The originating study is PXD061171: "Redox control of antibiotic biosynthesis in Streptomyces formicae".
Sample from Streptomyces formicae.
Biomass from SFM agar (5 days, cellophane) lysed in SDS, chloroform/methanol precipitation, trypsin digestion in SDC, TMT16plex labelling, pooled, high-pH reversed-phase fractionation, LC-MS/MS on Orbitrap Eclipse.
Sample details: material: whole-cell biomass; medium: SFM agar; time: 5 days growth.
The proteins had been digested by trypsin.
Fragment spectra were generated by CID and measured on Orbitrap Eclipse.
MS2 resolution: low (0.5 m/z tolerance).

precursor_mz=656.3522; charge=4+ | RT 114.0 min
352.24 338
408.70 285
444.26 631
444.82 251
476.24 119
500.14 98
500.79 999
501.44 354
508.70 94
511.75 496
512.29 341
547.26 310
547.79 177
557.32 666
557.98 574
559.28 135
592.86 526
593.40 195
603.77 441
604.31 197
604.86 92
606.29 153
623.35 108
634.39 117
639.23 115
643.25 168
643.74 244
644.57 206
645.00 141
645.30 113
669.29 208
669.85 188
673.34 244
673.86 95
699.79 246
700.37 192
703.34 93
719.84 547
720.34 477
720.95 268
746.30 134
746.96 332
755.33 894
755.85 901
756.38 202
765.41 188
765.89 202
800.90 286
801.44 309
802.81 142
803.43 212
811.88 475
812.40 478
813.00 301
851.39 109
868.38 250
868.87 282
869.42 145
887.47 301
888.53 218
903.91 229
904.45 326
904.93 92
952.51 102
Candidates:
1. [TMTpro]-GEDPLAILATMLAGAADVPAHER | 0.99
Elemental formula: C108[13C]7H189N29[15N]2O36S
Calculated mass: 2621.3808 Da
Explained intensity: 28%
Protein's organism: Streptomyces formicae
Measured neutral mass: 2621.380 Da
Residues whose order the peaks leave open: G1-D3, G14-P19, A20-R23
Peak identities:
| m/z | ion |
|---|---|
| 512.29 | y4 |
| 547.26 | y11++ |
| 603.77 | y12++ |
| 669.29 | y13++ |
| 719.84 | y14++ |
| 755.85 | y15++ |
| 812.40 | y16++ |
| 868.38 | y17++ |
| 904.45 | y18++ |
| 606.29 | b3 |
| 703.34 | b4 |
| 887.47 | b6 |
| 765.41 | b12++ |
| 801.44 | b13++ |
| 888.53 | b6 13C |